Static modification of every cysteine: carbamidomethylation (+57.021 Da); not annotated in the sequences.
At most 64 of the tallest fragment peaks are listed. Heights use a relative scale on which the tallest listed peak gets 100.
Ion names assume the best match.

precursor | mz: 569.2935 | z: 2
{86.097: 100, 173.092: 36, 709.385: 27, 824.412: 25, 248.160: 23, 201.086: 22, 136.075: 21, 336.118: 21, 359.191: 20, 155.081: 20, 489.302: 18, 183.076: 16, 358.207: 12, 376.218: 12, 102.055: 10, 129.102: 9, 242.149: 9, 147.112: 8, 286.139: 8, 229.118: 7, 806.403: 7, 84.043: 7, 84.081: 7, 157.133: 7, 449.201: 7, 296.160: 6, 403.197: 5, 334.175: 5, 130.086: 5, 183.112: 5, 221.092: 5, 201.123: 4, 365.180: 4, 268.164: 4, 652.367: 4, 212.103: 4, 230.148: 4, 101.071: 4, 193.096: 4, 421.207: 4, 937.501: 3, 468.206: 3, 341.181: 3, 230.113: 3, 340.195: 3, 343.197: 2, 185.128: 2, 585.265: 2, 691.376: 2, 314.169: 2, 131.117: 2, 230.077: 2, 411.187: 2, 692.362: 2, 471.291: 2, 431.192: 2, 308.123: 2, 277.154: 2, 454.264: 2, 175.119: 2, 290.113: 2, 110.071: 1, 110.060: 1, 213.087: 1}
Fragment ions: y(1) +K 147.112, y(2) +T 248.160, y(3) +Q 376.218, y(4) +L 489.302, y(5) +Y 652.367, y(6) +G 709.385, y(7) +D 824.412, y(8) +L 937.501, b(2) +EA 201.086, b(3) +L 314.169, y(1)-H2O 129.102, y(1)-NH3 130.086, y(2)-H2O 230.148, y(3)-H2O 358.207, y(3)-NH3 359.191, y(4)-H2O 471.291, y(6)-H2O 691.376, y(6)-NH3 692.362, y(7)-H2O 806.403, b(2)-H2O 183.076, b(3)-H2O 296.160, b(4)-H2O 411.187, b(5)-H2O 468.206, a(1) 102.055, a(2) 173.092, internal-AL-CO 157.133, internal-AL 185.128, internal-GY-CO 193.096, internal-LD-CO 201.123, internal-QT-H2O 212.103, internal-GY 221.092, internal-LD 229.118, internal-QT 230.113, internal-LQ 242.149, internal-YL 277.154, internal-LDG 286.139, internal-GYL 334.175, internal-DGY 336.118, internal-LQT 343.197, internal-LDGY 449.201, E-H2O immonium 84.043, K-NH3 immonium 84.081, L/I immonium 86.097, Q immonium 101.071, Y immonium 136.075
Call: EALDGYLQTK, 0.99
Modified residues: none; Precursor error: +1.0 ppm; Matched intensity: 89%; Cleavages seen: 8 of 9; Observed mass: 1136.572 Da; Residues the ladder does not order: E1-A2

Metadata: Sample source (organism): Schistosoma mansoni. Sample conditions: material: male head; time: adult, 45 days after mouse infection; sex: male. Cleavage enzyme: trypsin.